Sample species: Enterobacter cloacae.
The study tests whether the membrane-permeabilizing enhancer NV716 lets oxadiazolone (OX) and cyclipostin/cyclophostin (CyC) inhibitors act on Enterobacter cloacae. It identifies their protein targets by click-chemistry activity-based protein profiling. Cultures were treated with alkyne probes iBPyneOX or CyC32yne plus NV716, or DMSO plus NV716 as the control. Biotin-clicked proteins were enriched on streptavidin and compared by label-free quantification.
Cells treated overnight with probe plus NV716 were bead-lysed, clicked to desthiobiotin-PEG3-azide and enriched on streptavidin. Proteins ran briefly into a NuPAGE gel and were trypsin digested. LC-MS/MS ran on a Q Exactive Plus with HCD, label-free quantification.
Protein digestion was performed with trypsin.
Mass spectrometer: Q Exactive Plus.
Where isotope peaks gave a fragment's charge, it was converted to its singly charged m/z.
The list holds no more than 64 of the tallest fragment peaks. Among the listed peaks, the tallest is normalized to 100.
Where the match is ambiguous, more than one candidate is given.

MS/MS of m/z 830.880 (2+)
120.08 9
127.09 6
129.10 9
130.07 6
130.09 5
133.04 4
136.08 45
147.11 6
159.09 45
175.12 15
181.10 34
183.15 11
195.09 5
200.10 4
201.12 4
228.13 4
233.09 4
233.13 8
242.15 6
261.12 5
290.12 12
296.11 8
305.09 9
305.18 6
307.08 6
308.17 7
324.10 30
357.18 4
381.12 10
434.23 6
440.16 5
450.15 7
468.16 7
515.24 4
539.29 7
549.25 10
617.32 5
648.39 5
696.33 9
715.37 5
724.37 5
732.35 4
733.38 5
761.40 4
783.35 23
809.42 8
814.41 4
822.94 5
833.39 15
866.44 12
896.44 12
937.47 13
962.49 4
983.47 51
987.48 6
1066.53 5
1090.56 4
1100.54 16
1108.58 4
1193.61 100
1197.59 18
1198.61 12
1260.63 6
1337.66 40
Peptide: YC[+57.0215]GSPISLSFDETGK, 50% or YC[+57.0215]GSPLSLSFDETGK, 50%
Measured neutral mass: 1659.745 Da
Identified fragments for the leading candidate: 120.08 imm F, 129.10 y1-H2O, 130.09 y1-NH3, 133.04 imm C(cam), 136.08 imm Y, 147.11 y1, 201.12 int. IS, 296.11 a2, 305.09 int. C[+57.0215]GS, 305.18 y3, 324.10 b2, 381.12 b3, 434.23 y4, 440.16 a4, 450.15 b4-H2O, 468.16 b4, 549.25 y5, 696.33 y6, 783.35 y7, 896.44 y8, 983.47 y9, 1193.61 y11, 1337.66 y13